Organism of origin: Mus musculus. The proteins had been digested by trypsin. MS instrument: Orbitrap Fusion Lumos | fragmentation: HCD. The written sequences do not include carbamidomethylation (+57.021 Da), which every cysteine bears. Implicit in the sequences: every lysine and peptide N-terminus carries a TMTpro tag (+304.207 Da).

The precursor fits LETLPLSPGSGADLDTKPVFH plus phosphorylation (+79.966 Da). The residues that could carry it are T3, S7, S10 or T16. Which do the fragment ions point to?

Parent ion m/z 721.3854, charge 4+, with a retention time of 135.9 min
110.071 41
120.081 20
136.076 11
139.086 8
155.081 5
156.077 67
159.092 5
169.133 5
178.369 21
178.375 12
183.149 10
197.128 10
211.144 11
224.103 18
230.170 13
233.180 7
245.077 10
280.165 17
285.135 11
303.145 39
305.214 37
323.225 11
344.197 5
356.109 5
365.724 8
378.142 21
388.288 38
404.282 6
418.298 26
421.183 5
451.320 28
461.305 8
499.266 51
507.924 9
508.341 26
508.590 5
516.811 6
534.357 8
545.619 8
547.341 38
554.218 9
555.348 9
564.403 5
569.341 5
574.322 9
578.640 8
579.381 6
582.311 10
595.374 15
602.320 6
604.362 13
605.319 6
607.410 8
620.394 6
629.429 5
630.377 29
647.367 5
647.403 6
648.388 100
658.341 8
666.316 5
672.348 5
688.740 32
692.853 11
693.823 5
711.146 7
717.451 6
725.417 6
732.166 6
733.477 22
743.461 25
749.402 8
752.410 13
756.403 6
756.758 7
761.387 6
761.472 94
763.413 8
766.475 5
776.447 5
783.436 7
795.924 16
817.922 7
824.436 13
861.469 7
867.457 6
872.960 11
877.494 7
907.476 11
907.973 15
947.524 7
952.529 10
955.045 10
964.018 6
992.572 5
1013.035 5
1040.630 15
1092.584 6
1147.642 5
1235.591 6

There is a fit between y12++ at 795.924, y13++ at 824.436 and y14++ at 872.960 and S7, and none between y12++ at 795.924, y13++ at 824.436 and y14++ at 872.960 and S10. Agreement with b3 at 648.388 and b4 at 761.472 is found for S7 but not for T3. S7 fits y11++ at 752.410, y12++ at 795.924 and y13++ at 824.436; the alternative, T16, fails to. Modified at S7: LETLPLS[+79.9663]PGSGADLDTKPVFH.

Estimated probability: 99%
Matched peaks:
110.071: imm. H
120.081: imm. F
155.081: PG internal
156.077: y1
169.133: PV-CO internal
183.149: LP-CO internal
197.128: PV internal
211.144: LP internal
285.135: y2-H2O
303.145: y2
305.214: whole tag
344.197: PVF internal
378.142: PLS[+79.9663] internal
418.298: b1
499.266: y4
516.811: y6++
534.357: TK internal
547.341: b2
574.322: y7++
582.311: y14+++
620.394: a3
629.429: KPV internal
630.377: b3-H2O
648.388: b3
733.477: a4
743.461: b4-H2O
752.410: y11++
761.472: b4
795.924: y12++
824.436: y13++
872.960: y14++
907.476: y15-H3PO4++
907.973: y15-H3PO4++ iso1
964.018: y16-H3PO4++
1040.630: b7-H3PO4
1147.642: y7